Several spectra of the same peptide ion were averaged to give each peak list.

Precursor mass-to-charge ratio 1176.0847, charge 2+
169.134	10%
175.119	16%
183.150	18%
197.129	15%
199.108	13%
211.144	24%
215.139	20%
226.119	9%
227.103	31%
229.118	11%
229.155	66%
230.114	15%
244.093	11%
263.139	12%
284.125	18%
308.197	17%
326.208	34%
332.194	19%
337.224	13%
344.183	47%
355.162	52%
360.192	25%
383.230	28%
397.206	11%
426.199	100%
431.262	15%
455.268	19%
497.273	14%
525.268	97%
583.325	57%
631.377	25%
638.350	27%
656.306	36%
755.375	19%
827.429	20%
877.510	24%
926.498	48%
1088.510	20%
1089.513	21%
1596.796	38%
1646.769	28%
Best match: Q[-17.0265]ATAAVMVSMDDTAVFVTVVGQK, almost certain
Modifications: cyclisation to pyroglutamate on Q1 | Chemical formula: C102H167N25O34S2 | Theoretical neutral mass: 2350.1549 Da | Bonds covered: 10 of 22 | From protein: Polyribonucleotide nucleotidyltransferase (pnp, P05055) | Residues whose order the peaks leave open: Q1-T3, S9-V15, F16-V17, T18-V19, G21-K23
Fragment ions: 426.20 [b5] | 525.27 [b6] | 355.16 [b4] | 1596.80 [y15] | 656.31 [b7] | 631.38 [y6] | 877.51 [y8] | 332.19 [y3] | 755.38 [b8] | 284.13 [b3] | 431.26 [y4] | 497.27 [a6]

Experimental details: Organism: Escherichia coli. Fragmented using HCD.